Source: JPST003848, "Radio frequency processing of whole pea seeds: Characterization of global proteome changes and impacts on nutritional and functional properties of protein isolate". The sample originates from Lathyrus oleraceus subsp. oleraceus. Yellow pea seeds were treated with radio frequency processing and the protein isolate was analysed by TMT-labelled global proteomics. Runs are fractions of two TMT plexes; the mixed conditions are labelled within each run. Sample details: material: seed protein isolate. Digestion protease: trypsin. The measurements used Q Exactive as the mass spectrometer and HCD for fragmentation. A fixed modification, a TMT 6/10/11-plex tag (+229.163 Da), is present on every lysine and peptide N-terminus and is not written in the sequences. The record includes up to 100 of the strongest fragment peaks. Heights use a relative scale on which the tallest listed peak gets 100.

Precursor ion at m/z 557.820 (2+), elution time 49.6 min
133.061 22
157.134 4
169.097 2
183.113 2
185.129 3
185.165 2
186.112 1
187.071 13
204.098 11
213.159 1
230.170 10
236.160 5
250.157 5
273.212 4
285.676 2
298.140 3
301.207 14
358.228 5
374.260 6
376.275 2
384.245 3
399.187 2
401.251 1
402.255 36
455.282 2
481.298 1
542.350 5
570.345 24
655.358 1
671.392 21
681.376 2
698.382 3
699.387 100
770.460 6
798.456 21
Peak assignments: 133.061 = y1 +N, 204.098 = y2 +A, 301.207 = b1 +A, 402.255 = b2 +T, 570.345 = b4 +PA, 699.387 = b5 +E, 798.456 = b6 +V, 187.071 = y2-NH3, 384.245 = b2-H2O, 481.298 = b3-H2O, 681.376 = b5-H2O, 273.212 = a1, 374.260 = a2, 542.350 = a4, 671.392 = a5, 770.460 = a6, 157.134 = internal LA-CO, 169.097 = internal PA, 185.129 = internal LA, 185.165 = internal VL-CO, 213.159 = internal VL, 298.140 = internal PAE, 399.187 = internal TPAE, 230.170 = whole tag
Top hit: ATPAEVLAN, probability 99%
Modifications: only the fixed ones | Monoisotopic mass: 1113.6233 Da | Precursor neutral mass: 1113.625 Da | Specificity: one end was not made by the enzyme | Residues whose order the peaks leave open: P3-A4